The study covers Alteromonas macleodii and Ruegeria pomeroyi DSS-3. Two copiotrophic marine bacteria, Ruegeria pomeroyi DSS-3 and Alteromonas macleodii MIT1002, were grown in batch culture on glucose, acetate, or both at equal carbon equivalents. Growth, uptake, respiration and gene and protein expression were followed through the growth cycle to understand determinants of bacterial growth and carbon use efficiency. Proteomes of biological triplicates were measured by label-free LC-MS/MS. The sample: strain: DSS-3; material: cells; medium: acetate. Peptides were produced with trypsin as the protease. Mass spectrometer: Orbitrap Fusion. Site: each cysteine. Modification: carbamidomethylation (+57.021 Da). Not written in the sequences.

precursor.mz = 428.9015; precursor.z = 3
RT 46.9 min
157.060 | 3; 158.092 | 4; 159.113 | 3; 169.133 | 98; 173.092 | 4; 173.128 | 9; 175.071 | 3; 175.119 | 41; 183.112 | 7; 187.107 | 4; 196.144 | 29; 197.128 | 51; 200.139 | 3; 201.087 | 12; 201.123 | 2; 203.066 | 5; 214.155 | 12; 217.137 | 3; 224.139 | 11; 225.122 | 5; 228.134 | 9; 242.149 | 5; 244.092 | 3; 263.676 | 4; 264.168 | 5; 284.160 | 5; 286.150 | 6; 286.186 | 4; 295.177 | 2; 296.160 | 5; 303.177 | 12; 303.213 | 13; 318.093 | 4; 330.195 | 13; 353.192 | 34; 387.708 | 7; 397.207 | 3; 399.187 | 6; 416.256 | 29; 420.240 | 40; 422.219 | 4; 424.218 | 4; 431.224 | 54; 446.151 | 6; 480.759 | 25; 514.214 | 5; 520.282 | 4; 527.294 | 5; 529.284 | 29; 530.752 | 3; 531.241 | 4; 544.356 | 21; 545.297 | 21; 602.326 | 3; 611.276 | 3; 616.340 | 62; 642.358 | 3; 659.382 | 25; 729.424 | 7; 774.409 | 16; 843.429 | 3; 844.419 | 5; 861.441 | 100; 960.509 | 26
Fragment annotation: y1 175.119, y2 303.213, y4 544.356, y5 659.382, y5 2+ 330.195, y6 774.409, y6 2+ 387.708, y7 861.441, y7 2+ 431.224, y8 960.509, y8 2+ 480.759, y9 2+ 529.284, y9 3+ 353.192, b3 228.134, y1-NH3 158.092, y2-NH3 286.186, y4-NH3 2+ 264.168, y5-NH3 642.358, y7-H2O 843.429, y7-NH3 844.419, y7-H2O 2+ 422.219, y9-H2O 2+ 520.282, a3 200.139, int VS-CO 159.113, int VP-CO 169.133, int SD-CO 175.071, int VS 187.107, int VP 197.128, int SD 203.066, int QI-CO 214.155, int QI 242.149, int DQ 244.092, int PVS 284.160, int SDD 318.093, int PVSD 399.187, int SDDQ 446.151, int PVSDD 514.214
Best match: AGVPVSDDQIKR
Probability correct: 0.99
Mods: none
Elemental formula: C54H93N17O19
Calculated monoisotopic mass: 1283.6834 Da
Protein match: 2-oxoglutarate dehydrogenase E1 component (sucA, Q5LXC7)
Position in protein: 105-116
Observed mass: 1283.683 Da